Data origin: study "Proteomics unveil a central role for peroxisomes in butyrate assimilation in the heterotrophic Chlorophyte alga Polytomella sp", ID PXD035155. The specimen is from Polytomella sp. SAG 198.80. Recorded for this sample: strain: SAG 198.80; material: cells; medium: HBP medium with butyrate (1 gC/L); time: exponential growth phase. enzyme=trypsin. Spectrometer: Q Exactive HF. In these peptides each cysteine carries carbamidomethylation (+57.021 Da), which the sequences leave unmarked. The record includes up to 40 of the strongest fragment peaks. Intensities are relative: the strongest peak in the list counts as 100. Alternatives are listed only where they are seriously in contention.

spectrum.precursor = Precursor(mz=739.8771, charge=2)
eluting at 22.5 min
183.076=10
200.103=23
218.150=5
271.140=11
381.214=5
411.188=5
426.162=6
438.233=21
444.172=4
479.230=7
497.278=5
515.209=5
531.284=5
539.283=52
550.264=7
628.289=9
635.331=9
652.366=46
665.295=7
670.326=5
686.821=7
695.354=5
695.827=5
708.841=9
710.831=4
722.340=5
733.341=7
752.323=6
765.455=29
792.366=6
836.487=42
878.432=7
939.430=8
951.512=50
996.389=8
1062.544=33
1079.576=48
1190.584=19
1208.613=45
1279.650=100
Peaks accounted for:
- 218.150: y_2+ +AK
- 381.214: y_3+ +Y
- 438.233: y_4+ +G
- 539.283: y_5+ +T
- 652.366: y_6+ +L
- 765.455: y_7+ +L
- 836.487: y_8+ +A
- 951.512: y_9+ +D
- 1079.576: y_10+ +Q
- 1208.613: y_11+ +E
- 1279.650: y_12+ +A
- 200.103: b_2+ +AQ
- 271.140: b_3+ +A
- 1062.544: y_10-NH3+
- 531.284: y_10-H2O++
- 695.354: y_13-H2O++
- 183.076: b_2-NH3+
- 444.172: int(AEQD)
Candidate: AQAEQDALLTGYAK
Confidence: 0.99
Also possible: none in contention
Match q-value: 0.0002
Precursor neutral mass: 1477.740 Da
Order taken from the database: A1-Q2, A13-K14